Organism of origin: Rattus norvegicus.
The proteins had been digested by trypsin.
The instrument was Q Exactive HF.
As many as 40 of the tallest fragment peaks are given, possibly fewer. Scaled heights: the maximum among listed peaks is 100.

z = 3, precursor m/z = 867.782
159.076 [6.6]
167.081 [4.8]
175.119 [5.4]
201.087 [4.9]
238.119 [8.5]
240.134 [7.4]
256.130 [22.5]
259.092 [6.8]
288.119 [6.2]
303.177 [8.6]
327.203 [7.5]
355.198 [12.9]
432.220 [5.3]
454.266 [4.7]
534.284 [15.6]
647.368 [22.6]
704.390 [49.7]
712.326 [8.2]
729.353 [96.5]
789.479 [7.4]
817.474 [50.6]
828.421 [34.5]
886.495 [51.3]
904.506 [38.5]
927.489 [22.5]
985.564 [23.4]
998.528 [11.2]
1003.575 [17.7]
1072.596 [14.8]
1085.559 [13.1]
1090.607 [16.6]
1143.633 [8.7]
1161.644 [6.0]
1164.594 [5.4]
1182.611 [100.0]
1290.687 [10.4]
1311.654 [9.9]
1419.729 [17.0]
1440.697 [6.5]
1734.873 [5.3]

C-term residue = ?
Residue: arginine (R).

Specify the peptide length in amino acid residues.
Length: 22 residues.

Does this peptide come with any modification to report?
Yes. Modification entry: a TMTpro tag on the N-terminus.

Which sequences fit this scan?
[TMTpro]-NDLGLSVSAEEPSAVVPAEEQR
How sure: 0.99

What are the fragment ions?
y1 (175.12), y2 (303.18), y3 (432.22), y6 (729.35), y7 (828.42), y8 (927.49), y9 (998.53), y10 (1085.56), y11 (1182.61), y12 (1311.65), y13 (1440.70), b2 (534.28), b3 (647.37), b4 (704.39), b5 (817.47), b6 (904.51), b7 (1003.58), b8 (1090.61), b9 (1161.64), b10 (1290.69), b11 (1419.73), y6-NH3 (712.33), y11-H2O (1164.59), b6-H2O (886.50), b7-H2O (985.56), b8-H2O (1072.60), b9-H2O (1143.63), a5 (789.48), int. SA (159.08), int. AE (201.09), int. PSA-H2O (238.12), int. PSA (256.13), int. EE (259.09), int. SAE (288.12), int. PSAV (355.20), int. PSAVV (454.27)

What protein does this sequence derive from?
Transmembrane protein 132A (Tmem132a, Q80WF4), residues 695 to 716; it is shared, with other genes numbering 1.

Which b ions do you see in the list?
b2, b3, b4, b5, b6, b7, b8, b9, b10 and b11.